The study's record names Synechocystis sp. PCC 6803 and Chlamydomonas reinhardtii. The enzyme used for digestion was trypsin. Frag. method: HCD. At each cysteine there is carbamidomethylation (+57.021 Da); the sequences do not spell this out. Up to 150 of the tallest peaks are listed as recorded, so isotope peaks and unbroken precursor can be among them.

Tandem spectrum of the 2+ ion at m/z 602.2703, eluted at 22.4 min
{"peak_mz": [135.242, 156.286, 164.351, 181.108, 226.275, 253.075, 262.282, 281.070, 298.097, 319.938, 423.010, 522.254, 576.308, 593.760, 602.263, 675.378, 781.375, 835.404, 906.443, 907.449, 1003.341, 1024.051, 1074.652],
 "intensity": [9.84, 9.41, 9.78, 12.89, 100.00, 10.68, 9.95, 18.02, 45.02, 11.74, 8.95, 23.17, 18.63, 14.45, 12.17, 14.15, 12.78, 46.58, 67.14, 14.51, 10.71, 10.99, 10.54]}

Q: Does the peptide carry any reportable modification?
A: None.

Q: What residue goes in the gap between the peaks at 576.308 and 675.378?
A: Spacing 99.070 -> valine (V), residue mass 99.068.

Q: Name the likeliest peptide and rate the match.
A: CHACVGGTSVR
Estimated confidence: very high

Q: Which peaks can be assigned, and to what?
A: 906.443 y9, 835.404 y8, 298.097 b2, 522.254 y10(2+), 576.308 y6, 907.449 y9 M+1, 593.760 parent-NH3(2+), 675.378 y7

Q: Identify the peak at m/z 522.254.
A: The ion at m/z 522.254 is y10(2+), corresponding to the last 10 residues (HACVGGTSVR), charge 2+.

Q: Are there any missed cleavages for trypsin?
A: None present.

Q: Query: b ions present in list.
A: b2.